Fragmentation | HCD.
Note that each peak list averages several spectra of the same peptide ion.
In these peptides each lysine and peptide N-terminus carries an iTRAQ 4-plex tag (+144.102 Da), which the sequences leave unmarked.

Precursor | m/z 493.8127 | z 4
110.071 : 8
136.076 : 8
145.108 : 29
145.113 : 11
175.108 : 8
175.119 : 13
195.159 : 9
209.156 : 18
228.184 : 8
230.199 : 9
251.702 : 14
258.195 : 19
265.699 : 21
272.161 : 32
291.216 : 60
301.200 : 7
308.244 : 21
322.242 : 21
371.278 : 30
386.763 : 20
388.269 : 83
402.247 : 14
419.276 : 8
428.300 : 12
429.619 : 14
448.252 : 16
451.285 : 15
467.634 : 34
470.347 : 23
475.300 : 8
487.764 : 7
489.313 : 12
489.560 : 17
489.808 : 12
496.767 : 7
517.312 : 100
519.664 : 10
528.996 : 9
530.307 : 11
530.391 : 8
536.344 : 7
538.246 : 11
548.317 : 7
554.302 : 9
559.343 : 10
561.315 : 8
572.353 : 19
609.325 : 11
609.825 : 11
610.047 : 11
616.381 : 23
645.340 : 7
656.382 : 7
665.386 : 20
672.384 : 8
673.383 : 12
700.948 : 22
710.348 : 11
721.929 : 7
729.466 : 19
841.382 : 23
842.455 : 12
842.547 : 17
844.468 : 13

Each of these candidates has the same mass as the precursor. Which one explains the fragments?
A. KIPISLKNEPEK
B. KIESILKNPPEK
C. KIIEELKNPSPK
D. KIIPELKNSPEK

The answer is C. b and y ions that find a matching peak: 7 for A, 6 for B, 17 for C and 8 for D.

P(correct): 99%
What each peak is: [(145.108, "cleaved tag"), (209.156, "b1 2+"), (265.699, "b2 2+"), (291.216, "y1"), (322.242, "b3 2+"), (386.763, "b4 2+"), (388.269, "y2"), (429.619, "b7 3+"), (451.285, "b5 2+"), (467.634, "b8 3+"), (475.300, "y3"), (489.313, "precursor-H2O 4+"), (489.560, "precursor-NH3 4+"), (489.808, "precursor-NH3 4+ isotope"), (528.996, "b10 3+"), (530.391, "b2"), (536.344, "y7 2+"), (572.353, "y4"), (656.382, "y9-H2O 2+"), (665.386, "y9 2+"), (700.948, "b8 2+"), (721.929, "y10 2+")]